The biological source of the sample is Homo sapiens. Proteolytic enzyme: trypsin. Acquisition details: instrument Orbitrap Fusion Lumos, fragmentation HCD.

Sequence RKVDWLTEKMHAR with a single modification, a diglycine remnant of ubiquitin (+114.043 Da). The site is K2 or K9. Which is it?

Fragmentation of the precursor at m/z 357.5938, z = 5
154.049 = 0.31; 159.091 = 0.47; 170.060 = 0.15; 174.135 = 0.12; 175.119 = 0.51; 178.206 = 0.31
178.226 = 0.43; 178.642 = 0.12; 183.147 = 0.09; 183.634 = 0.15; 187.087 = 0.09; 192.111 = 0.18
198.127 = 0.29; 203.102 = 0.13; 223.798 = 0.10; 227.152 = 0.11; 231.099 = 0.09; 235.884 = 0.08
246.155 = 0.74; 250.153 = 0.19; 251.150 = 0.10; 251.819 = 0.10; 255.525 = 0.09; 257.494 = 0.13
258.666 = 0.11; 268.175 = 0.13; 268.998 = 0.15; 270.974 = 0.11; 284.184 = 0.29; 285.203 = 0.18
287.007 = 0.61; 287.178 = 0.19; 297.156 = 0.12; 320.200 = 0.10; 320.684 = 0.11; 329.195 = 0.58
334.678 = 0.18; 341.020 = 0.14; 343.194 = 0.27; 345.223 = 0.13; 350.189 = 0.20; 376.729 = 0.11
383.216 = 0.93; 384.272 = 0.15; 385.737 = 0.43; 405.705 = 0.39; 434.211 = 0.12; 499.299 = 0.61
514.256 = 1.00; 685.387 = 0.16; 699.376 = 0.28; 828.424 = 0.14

The site turns out to be K9: RKVDWLTEK(+114.04)MHAR. The site that agrees with b4^2 at 250.153, b5^2 at 343.194 and b4 at 499.299 is K9 and not K2.

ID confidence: 99%
What each peak is:
y4	514.256
y3	383.216
y2	246.155
b4	499.299
y1	175.119
imm(W)	159.091
b5^2	343.194
b4^2	250.153
b2	285.203
b5-17^2	334.678
y3^2	192.111
b3-18^2	183.634
b3	384.272
b2-17	268.175
internal-TE-28	203.102
internal-TE	231.099